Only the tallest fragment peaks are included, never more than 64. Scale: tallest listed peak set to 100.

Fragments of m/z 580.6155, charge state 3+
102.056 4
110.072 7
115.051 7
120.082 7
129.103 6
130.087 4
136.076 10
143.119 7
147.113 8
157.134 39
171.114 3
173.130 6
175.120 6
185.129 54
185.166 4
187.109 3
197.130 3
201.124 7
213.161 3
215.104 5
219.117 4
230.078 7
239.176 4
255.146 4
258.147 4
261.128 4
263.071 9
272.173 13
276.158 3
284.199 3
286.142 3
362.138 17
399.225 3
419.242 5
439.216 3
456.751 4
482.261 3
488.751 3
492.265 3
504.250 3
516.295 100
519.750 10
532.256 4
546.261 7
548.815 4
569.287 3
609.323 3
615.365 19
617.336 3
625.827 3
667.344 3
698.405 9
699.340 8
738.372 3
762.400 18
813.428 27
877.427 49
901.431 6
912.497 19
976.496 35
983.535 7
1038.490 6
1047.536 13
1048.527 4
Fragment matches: 147.11 y1 | 276.16 y2 | 609.32 y5 | 738.37 y6 | 901.43 y7 | 1038.49 y8 | 519.75 y8²⁺ | 569.29 y9²⁺ | 625.83 y10²⁺ | 699.34 y11²⁺ | 115.05 b2 | 230.08 b3 | 129.10 y1-H2O | 130.09 y1-NH3 | 258.15 y2-H2O | 667.34 y11-CH4SO²⁺ | 102.06 imm E | 110.07 imm H | 136.08 imm Y
Candidate: GGDLM[+15.9949]LVHYEGYLEK, probability 90%
Mods: oxidation on M5; Chemical formula: C78H118N18O25S; Monoisotopic mass: 1738.8236 Da; Mass error: +0.6 ppm; Cleavages seen: 11 of 14; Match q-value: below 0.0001; Protein match: Peptidyl-prolyl cis-trans isomerase FKBP14 (FKBP14, Q9NWM8); Location: 44-58; Residues the ladder does not order: G11-L13

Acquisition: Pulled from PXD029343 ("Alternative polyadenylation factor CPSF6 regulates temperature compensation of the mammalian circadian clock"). Source species: Homo sapiens. Recorded for this sample: strain: U-2 OS; material: cells. The peptides come from proteins digested with trypsin. Measured on Q Exactive HF (HCD).